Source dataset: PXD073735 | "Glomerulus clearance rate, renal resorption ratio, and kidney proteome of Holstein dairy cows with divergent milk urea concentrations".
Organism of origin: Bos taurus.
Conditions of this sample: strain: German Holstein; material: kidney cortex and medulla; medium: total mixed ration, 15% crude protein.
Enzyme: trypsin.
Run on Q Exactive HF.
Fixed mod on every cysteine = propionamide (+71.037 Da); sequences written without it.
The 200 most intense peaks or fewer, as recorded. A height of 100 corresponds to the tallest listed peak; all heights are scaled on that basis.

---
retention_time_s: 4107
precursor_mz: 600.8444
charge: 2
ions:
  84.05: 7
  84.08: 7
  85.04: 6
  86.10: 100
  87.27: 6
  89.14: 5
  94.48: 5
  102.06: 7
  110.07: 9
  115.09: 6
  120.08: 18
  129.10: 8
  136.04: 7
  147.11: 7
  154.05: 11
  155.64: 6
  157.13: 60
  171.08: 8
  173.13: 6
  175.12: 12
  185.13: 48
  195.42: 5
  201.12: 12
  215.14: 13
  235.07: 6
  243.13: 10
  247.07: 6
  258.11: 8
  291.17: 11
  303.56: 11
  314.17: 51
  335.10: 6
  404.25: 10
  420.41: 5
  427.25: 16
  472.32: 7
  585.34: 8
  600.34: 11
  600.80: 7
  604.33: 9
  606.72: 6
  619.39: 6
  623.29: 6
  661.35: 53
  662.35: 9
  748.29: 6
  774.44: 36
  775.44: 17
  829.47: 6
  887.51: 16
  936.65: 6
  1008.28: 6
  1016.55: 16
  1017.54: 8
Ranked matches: {"AIEILGGE[Methyl]LGSK": "85%"}
PTMs: methylation on E8 | Elemental formula: C53H93N13O18 | Error: -1.6 ppm | Cleavages seen: 8 of 11 | Organism: Bos taurus | Measured neutral mass: 1199.674 Da | Order not shown by the fragments: A1-I2, G7-E8, G10-S11
Fragment annotation:
84.05,imm. E-H2O
84.08,imm. K-NH3
86.10,imm. L/I
102.06,imm. E
129.10,y1-H2O
147.11,y1
157.13,a2
185.13,b2
215.14,internal IE-CO
243.13,internal IE
258.11,internal GGE[Methyl]
291.17,y3
314.17,b3
404.25,y4
427.25,b4
604.33,y6
661.35,y7
662.35,y7 13C
774.44,y8
775.44,y8 13C
887.51,y9
1016.55,y10